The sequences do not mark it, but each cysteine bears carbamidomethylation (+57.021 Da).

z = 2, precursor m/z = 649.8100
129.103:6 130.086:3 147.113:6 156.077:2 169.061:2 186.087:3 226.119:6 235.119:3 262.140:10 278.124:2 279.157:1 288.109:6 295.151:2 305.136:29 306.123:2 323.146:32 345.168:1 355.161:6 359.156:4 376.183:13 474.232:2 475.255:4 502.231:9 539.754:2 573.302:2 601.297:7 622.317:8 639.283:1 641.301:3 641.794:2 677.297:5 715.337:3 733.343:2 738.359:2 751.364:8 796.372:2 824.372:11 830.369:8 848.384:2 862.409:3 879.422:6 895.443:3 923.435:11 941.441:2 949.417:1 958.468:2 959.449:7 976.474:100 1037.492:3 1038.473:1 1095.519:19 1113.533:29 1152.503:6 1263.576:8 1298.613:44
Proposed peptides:
1. GQHPQEFVNDK: confident, 99%
PTMs: none | Chemical formula: C56H83N17O19 | Bonds covered: 9 of 10 | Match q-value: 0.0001 | From protein: ATP-citrate synthase (LOC113505697, A0A7E5WTZ2) | Measured neutral mass: 1297.605 Da | Residues the ladder does not order: G1-Q2
Peak annotations: 147.113: y1; 262.140: y2; 376.183: y3; 475.255: y4; 622.317: y5; 751.364: y6; 879.422: y7; 976.474: y8; 1113.533: y9; 186.087: b2; 323.146: b3; 677.297: b6; 824.372: b7; 923.435: b8; 1037.492: b9; 1152.503: b10; 129.103: y1-18; 130.086: y1-17; 359.156: y3-17; 958.468: y8-18; 959.449: y8-17; 1095.519: y9-18; 169.061: b2-17; 305.136: b3-18; 306.123: b3-17; 295.151: a3; 796.372: a7; 895.443: a8; 641.301: precursor-17(2+); 1298.613: precursor; 226.119: internal PQ; 235.119: internal HP; 355.161: internal PQE; 502.231: internal PQEF; 601.297: internal PQEFV; 715.337: internal PQEFVN

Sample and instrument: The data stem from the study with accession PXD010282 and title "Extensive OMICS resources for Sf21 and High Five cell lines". The study covers Spodoptera frugiperda and Trichoplusia ni. Conditions of this sample: strain: High Five; material: cells; extract: tryptic peptides, high pH reversed-phase prefractionated; method: MaxQuant Andromeda peak list, HCD FTMS. enzyme=trypsin. Fragment peaks have been charge-reduced to 1+ wherever their charge could be determined.